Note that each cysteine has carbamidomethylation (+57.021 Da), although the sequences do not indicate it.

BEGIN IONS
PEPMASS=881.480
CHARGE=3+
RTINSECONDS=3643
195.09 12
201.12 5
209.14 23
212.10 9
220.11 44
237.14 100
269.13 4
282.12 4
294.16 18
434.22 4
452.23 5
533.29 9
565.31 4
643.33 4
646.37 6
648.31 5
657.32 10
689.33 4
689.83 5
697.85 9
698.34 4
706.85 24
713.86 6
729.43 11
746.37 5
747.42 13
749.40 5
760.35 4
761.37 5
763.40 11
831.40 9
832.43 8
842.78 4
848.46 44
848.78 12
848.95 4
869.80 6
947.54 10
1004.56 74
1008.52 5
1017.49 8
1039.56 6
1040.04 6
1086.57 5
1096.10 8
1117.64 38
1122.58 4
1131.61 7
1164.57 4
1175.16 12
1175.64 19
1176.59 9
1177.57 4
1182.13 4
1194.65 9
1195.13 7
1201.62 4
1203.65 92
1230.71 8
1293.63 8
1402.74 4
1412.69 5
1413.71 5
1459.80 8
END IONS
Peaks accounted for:
- 533.29: y4
- 646.37: y5
- 747.42: y6
- 848.46: y7
- 947.54: y8
- 1004.56: y9
- 1117.64: y10
- 1230.71: y11
- 1039.56: y18^2
- 1096.10: y19^2
- 1131.61: y20^2
- 1203.65: y22^2
- 237.14: b2
- 294.16: b3
- 452.23: b5
- 565.31: b6
- 1412.69: b13
- 706.85: b13^2
- 763.40: b14^2
- 1194.65: y22-H2O^2
- 1195.13: y22-NH3^2
- 434.22: b5-H2O
- 697.85: b13-H2O^2
- 698.34: b13-NH3^2
- 209.14: a2
- 195.09: HG internal
- 201.12: VT internal
- 282.12: HGS internal
- 1413.71: b13 iso1
Peptide: VHGSALFERGETQILGVTTLNMLR
Estimated probability: 0.99
Elemental formula: C115H192N34O35S | Intensity explained: 68% | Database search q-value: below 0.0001 | Source protein: Polyribonucleotide nucleotidyltransferase (pnp, A0ABY6IDH1) | Species: Streptomyces peucetius | Measured neutral mass: 2641.418 Da

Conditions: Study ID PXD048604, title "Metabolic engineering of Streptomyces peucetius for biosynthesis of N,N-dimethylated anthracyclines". The biological source of the sample is Streptomyces peucetius subsp. caesius. Digestion protease: trypsin. The spectra come from Q Exactive HF, and fragmentation was by HCD.